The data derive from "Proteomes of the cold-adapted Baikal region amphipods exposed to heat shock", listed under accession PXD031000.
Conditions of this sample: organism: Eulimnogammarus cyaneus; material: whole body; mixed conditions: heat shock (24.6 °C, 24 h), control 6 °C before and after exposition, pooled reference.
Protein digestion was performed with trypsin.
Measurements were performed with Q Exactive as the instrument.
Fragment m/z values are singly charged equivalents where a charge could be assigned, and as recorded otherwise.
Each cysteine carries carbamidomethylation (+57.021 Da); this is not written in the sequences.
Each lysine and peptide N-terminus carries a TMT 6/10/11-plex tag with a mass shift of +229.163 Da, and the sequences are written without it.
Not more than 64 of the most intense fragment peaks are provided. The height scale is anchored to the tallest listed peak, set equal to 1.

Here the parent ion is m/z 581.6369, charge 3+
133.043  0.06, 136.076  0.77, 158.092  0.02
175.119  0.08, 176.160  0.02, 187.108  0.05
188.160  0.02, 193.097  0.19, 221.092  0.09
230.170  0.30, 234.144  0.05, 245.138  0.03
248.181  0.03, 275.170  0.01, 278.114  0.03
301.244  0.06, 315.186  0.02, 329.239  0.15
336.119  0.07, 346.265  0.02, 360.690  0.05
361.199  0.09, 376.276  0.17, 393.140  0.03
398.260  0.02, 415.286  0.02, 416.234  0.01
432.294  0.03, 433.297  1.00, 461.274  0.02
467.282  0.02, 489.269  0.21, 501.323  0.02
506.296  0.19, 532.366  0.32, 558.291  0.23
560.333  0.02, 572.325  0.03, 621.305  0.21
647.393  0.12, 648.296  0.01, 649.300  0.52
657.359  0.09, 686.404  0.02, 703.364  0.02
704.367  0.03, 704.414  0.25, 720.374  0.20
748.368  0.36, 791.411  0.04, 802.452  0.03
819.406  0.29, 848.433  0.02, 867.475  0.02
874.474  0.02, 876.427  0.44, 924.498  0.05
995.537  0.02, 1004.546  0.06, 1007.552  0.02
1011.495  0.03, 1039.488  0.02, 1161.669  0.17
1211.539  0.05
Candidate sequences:
1. VCCVAGYGDVGK, probability 99%
Modified residues: only the fixed ones | Monoisotopic mass: 1741.8897 Da | Precursor error: -0.5 ppm | Intensity explained: 80% | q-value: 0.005 | Order not shown by the fragments: none
Marked peaks:
133.043	imm(C(cam))
136.076	imm(Y)
193.097	GY-28 internal
221.092	GY internal
230.170	intact tag
278.114	GYG internal
301.244	a(1)
329.239	b(1)
336.119	YGD internal
376.276	y(1)
393.140	GYGD internal
415.286	y(2)-18
433.297	y(2)
461.274	a(2)
489.269	b(2)
532.366	y(3)
621.305	a(3)
647.393	y(4)
649.300	b(3)
686.404	y(5)-18
704.414	y(5)
720.374	a(4)
748.368	b(4)
791.411	a(5)
819.406	b(5)
848.433	a(6)
867.475	y(6)
876.427	b(6)
924.498	y(7)
995.537	y(8)
1011.495	a(7)
1039.488	b(7)
1211.539	b(9)